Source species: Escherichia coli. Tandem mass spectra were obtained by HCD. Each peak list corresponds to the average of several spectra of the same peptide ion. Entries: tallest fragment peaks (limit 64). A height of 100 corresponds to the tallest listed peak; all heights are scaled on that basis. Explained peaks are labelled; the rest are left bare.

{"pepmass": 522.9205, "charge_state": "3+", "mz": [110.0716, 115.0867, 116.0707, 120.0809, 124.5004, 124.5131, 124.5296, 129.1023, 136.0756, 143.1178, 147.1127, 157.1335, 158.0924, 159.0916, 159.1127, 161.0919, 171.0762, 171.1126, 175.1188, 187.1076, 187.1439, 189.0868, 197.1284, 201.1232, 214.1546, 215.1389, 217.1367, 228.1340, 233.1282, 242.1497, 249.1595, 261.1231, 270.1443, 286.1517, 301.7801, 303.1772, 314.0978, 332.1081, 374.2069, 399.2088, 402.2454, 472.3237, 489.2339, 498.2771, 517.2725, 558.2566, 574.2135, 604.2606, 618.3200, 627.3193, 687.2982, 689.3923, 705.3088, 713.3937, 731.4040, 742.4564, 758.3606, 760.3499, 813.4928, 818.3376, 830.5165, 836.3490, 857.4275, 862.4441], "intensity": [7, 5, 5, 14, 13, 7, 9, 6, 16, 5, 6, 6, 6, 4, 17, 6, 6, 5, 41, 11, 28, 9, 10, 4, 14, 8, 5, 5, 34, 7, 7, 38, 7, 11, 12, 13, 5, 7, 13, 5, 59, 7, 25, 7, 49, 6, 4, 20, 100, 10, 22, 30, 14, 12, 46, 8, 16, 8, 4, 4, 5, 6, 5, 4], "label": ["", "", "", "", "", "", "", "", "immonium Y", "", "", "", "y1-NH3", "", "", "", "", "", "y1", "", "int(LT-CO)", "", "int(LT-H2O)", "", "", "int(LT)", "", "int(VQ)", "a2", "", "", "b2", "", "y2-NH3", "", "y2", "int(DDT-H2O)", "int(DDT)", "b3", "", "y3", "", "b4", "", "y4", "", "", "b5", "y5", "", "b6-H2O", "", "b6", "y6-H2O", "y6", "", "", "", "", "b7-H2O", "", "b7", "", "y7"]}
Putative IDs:
  PYIDDTMLTDVQR	firm
PTMs: none; Chemical formula: C67H107N17O24S; Bond coverage: 11 of 12; Organism: Escherichia coli